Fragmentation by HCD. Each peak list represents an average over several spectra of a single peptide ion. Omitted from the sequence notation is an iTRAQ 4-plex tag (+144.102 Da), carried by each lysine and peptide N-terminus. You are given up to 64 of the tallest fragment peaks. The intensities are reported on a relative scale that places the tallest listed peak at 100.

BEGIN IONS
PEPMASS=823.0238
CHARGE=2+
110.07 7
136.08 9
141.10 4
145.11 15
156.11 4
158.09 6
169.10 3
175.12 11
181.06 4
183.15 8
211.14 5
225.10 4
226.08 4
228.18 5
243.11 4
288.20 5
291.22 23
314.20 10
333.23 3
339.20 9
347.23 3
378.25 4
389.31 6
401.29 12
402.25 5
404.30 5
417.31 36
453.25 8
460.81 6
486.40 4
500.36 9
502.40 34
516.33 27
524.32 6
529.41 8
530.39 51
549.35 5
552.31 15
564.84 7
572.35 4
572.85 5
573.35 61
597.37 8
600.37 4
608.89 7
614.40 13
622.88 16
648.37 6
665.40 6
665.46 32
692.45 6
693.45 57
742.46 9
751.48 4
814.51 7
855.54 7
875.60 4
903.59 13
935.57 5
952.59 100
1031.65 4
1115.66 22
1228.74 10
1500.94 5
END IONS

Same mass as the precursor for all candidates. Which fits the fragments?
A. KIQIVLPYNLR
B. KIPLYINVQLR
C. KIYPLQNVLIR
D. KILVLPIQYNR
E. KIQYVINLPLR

Answer: C
The b and y ions that match come to 7 for A, 9 for B, 18 for C, 5 for D and 6 for E.

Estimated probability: 0.99
Labelled peaks: 136.08 (imm(Y)); 145.11 (cleaved tag); 158.09 (y1-NH3); 175.12 (y1); 183.15 (internal PL-CO); 211.14 (internal PL); 243.11 (internal QN); 288.20 (y2); 339.20 (internal PLQ); 389.31 (a1); 401.29 (y3); 417.31 (b1); 453.25 (internal PLQN); 500.36 (y4); 502.40 (a2); 516.33 (b6++); 530.39 (b2); 552.31 (internal PLQNV); 564.84 (b7-NH3++); 573.35 (b7++); 597.37 (y5-NH3); 614.40 (y5); 622.88 (b8++); 665.40 (internal PLQNVL); 665.46 (a3); 693.45 (b3); 742.46 (y6); 814.51 (precursor-NH3++); 855.54 (y7); 875.60 (a5); 903.59 (b5); 935.57 (y8-NH3); 952.59 (y8); 1031.65 (b6); 1115.66 (y9); 1228.74 (y10)